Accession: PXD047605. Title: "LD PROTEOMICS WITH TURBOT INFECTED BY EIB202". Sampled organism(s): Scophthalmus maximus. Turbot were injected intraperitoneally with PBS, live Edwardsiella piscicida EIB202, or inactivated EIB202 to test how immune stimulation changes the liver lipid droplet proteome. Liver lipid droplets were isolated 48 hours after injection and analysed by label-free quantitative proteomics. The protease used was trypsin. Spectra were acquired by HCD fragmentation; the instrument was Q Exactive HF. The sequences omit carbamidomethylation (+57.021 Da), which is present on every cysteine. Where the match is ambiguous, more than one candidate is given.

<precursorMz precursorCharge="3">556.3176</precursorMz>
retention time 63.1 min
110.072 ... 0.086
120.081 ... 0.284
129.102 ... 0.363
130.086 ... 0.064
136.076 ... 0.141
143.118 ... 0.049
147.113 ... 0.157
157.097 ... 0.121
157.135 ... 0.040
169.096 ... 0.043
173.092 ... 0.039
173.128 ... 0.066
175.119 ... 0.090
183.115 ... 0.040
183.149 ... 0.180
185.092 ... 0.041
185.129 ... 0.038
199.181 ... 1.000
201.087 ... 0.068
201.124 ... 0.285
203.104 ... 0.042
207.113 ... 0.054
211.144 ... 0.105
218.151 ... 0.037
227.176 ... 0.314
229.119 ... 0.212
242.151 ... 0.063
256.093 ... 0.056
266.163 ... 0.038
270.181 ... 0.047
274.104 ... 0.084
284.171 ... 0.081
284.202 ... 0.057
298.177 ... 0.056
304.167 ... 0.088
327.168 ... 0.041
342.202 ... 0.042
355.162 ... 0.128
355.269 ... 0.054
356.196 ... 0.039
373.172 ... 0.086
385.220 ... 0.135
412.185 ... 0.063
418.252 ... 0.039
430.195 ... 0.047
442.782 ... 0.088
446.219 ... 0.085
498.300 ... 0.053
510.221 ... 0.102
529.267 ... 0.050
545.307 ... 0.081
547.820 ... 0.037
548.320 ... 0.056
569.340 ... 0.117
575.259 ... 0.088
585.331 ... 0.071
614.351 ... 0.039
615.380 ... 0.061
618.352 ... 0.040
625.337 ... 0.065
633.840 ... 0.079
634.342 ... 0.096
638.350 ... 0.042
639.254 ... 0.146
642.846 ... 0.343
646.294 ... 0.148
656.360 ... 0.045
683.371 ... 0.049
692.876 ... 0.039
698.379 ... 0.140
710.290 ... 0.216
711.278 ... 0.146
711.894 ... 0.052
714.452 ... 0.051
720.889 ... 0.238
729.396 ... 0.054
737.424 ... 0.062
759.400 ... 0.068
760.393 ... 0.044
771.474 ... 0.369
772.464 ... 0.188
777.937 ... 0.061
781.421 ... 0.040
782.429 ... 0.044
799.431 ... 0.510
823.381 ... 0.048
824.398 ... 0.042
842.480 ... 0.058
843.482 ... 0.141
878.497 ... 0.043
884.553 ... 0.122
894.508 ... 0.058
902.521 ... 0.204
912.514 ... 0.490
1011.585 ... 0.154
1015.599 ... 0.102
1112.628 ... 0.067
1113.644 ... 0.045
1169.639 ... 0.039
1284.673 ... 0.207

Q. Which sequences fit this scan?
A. LLGVN(+0.98)GTVLTEALTHK
Confidence: 99%

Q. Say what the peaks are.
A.
- imm H, 110.07
- y1-18, 129.10
- y1-17, 130.09
- y1, 147.11
- internal GV, 157.10
- internal AL-28, 157.14
- internal EA-28, 173.09
- internal TV-28, 173.13
- internal TV-18, 183.12
- internal AL, 185.13
- a2, 199.18
- internal EA, 201.09
- internal TV, 201.12
- b2, 227.18
- internal N(+0.98)GT-18, 256.09
- y2-18, 266.16
- internal LGV, 270.18
- internal N(+0.98)GT, 274.10
- y2, 284.17
- internal VN(+0.98)GT, 373.17
- y3, 385.22
- y10-18(2+), 547.82
- y5, 569.34
- y11(2+), 585.33
- y12-18(2+), 633.84
- y12-18(2+) isotope, 634.34
- b7-18, 638.35
- y12(2+), 642.85
- b7, 656.36
- y13-18(2+), 683.37
- y6, 698.38
- y14(2+), 720.89
- b8-18, 737.42
- y7-18, 781.42
- y7, 799.43
- y8-18, 894.51
- y8, 912.51
- y9, 1011.59
- y10, 1112.63
- b12, 1169.64
- y12, 1284.67

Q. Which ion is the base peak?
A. Peak at m/z 199.181, assigned a2: the first 2 residues (LL), charge 1+, minus CO.

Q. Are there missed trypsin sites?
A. No, none.